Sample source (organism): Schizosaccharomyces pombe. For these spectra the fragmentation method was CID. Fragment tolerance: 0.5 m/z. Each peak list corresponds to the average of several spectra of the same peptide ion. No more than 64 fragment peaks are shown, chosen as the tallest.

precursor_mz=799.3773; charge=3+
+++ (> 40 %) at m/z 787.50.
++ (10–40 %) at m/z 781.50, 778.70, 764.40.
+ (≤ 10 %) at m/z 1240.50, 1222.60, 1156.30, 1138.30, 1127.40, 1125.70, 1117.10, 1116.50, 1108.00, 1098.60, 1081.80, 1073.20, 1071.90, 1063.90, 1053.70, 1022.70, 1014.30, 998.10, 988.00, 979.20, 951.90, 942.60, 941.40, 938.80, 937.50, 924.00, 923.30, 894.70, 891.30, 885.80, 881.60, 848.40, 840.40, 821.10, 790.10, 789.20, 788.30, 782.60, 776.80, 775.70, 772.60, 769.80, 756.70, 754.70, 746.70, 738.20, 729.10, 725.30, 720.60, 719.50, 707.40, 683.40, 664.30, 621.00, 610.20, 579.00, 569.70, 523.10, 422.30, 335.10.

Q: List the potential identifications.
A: TGTFM(ox)ALFEILSQTDDSTSTSK
Confidence: almost certain, 99%
Alternative assignments: none in contention

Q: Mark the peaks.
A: y4 422.30 | b11++ 621.00 | b12++ 664.30 | y7 725.30 | b7 738.20 | b14++ 778.70 | y8 840.40 | b17++ 937.50 | y9 941.40 | y9 iso1 942.60 | b18++ 988.00 | b9 1014.30 | b21++ 1125.70 | b10 1127.40 | b11 1240.50

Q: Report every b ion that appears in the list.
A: b7, b9, b10, b11, b12, b14, b17, b18 and b21.

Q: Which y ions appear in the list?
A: y4, y7, y8 and y9.